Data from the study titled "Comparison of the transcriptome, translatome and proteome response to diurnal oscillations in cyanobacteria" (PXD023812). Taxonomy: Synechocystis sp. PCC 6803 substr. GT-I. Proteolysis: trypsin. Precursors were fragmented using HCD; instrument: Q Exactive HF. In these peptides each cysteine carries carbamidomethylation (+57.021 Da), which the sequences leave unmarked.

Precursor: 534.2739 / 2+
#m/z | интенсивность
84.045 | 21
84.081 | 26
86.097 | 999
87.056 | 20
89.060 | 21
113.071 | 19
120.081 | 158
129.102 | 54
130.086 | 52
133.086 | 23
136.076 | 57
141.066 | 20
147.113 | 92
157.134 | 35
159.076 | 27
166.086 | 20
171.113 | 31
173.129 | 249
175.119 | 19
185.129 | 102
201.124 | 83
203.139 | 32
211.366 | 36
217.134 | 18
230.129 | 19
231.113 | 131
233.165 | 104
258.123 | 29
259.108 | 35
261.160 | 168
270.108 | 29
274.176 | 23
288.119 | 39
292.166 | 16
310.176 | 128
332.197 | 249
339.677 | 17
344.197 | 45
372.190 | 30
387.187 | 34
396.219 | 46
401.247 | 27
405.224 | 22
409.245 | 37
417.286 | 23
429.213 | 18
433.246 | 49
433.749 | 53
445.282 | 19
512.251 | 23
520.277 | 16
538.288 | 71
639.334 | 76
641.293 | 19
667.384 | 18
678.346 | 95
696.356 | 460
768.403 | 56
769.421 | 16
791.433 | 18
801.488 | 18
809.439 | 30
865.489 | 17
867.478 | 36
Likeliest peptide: [-17.0265]-QFIGTEVYK [0.99]
Modifications: cyclisation to pyroglutamate on the N-terminus
Calculated mass: 1066.5335 Da
Precursor error: -0.2 ppm
Matched intensity: 71%
Bond coverage: 7 of 8
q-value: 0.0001
Protein's organism: Synechocystis sp.
Precursor neutral mass: 1066.533 Da
Peaks accounted for: a1 (84.045); Imm-K-NH3 (84.081); Imm-L/I (86.097); Imm-F (120.081); y1-H2O (129.102); y1-NH3 (130.086); Imm-Y (136.076); GT-H2O internal (141.066); y1 (147.113); GT internal (159.076); IG internal (171.113); a2 (231.113); FI-CO internal (233.165); b2 (259.108); FI internal (261.160); GTE-H2O internal (270.108); GTE internal (288.119); y2-H2O (292.166); y2 (310.176); y6-H2O 2+ (339.677); a3 (344.197); b3 (372.190); GTEV internal (387.187); y7-H2O 2+ (396.219); y7 2+ (405.224); y3 (409.245); b4 (429.213); b5-H2O (512.251); y4-H2O (520.277); y4 (538.288); y5 (639.334); b6-H2O (641.293); y6-H2O (678.346); y6 (696.356); y7-H2O (791.433); y7 (809.439)